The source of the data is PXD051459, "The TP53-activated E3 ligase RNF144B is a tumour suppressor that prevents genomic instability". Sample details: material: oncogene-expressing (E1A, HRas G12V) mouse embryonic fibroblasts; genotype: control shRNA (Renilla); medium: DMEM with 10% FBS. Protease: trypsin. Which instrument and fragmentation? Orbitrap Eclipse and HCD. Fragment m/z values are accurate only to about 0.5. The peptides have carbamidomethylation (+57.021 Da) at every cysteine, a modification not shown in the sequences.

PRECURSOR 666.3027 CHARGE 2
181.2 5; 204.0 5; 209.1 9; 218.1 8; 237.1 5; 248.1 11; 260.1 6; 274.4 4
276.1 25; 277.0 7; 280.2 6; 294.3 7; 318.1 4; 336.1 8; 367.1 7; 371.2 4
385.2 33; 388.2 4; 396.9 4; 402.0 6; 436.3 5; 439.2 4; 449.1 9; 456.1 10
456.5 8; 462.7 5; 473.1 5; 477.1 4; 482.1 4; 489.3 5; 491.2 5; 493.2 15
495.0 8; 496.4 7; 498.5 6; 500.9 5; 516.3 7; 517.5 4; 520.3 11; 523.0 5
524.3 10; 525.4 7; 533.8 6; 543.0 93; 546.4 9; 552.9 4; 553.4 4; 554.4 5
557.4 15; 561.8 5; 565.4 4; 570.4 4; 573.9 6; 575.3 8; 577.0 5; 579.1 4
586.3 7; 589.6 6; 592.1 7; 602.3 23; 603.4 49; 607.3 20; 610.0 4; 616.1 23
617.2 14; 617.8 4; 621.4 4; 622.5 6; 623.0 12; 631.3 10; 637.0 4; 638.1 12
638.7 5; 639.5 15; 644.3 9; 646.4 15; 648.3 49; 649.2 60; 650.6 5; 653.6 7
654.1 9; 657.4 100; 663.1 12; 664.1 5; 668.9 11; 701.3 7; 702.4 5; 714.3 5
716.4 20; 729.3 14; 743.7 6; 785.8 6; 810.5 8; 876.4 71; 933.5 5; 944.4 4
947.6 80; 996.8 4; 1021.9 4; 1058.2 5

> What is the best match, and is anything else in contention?
SCHACIGGTNVR
How sure: firm, 99%

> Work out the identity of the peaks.
248.1 b2 | 367.1 b3-H2O | 371.2 y3-NH3 | 385.2 b3 | 388.2 y3 | 456.1 b4 | 489.3 y4 | 543.0 y10²⁺ | 546.4 y5 | 586.3 y6-NH3 | 603.4 y6 | 616.1 b5 | 623.0 y11²⁺ | 657.4 precursor-H2O²⁺ | 701.3 a6 | 716.4 y7 | 729.3 b6 | 876.4 y8 | 944.4 b9 | 947.6 y9

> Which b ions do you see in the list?
b2, b3, b4, b5, b6 and b9.

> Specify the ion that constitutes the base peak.
What appears at m/z 657.4 is precursor-H2O²⁺, namely the whole peptide after loss of water.

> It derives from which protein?
Eukaryotic initiation factor 4A-I (Eif4a1, P60843), residues 130 to 141.

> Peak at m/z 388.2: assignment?
The m/z 388.2 peak is y3, meaning the last 3 residues (NVR), charge 1+.